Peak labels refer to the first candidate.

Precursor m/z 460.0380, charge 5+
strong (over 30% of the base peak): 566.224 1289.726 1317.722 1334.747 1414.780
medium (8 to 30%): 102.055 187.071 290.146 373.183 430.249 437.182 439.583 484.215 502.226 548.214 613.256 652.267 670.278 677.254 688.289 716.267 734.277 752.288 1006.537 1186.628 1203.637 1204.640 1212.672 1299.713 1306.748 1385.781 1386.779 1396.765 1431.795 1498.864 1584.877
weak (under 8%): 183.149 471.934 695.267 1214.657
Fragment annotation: immonium E (102.055), GE internal (187.071), y2 (290.146), y3-CH4SO (373.183), y3 (437.182), y4-CH4SO (502.226), y4-H2O (548.214), y4 (566.224), y5-H2O (677.254), y6-CH4SO (688.289), y5 (695.267), y6-H2O (734.277), y6 (752.288), b8 (1006.537), a11 (1306.748), b11-NH3 (1317.722), b11 (1334.747), b12-NH3 (1414.780), b12 (1431.795), b14-NH3 (1584.877)
Match: QKLHELQEKLSPLGEEM(ox)RD [fairly high]
Modifications: oxidation on M17 | Molecular formula: C97H162N28O34S | Calculated monoisotopic mass: 2295.1529 Da | Precursor error: +0.3 ppm | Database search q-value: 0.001 | Taxon: Homo sapiens | Neutral mass: 2295.154 Da

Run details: The material is from Homo sapiens. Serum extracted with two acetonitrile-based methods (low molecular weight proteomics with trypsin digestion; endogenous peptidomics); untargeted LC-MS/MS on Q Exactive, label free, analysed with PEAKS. The samples were not digested with a protease. The mass spectrometer was Q Exactive.